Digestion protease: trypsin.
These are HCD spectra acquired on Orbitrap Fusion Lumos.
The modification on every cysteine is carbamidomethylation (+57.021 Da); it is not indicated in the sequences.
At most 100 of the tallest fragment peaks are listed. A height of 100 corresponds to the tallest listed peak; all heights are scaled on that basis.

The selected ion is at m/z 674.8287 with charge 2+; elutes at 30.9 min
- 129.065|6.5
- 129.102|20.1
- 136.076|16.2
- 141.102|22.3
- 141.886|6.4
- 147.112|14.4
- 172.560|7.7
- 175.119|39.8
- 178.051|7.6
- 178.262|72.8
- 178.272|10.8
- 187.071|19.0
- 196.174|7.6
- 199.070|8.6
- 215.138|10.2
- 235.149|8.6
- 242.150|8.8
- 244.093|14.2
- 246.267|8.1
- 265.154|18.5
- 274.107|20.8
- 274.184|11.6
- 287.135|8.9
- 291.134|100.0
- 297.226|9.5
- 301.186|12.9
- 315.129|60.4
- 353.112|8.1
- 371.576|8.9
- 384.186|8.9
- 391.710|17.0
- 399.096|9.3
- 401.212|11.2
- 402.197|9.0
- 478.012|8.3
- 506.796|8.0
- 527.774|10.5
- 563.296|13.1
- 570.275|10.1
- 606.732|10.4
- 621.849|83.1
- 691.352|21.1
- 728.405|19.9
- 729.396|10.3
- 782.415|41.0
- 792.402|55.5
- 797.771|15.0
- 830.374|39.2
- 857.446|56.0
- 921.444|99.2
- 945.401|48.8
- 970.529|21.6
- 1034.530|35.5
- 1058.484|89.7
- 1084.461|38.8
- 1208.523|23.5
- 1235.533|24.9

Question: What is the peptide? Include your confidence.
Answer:
1) ADQIETQQLM(+15.99)R (99%)

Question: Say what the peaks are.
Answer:
921.444,y7
315.129,b3
857.446,y7-CH4SO
792.402,y6
175.119,y1
1034.530,y8
970.529,y8-CH4SO
691.352,y5
728.405,y6-CH4SO
187.071,b2
563.296,y4
287.135,a3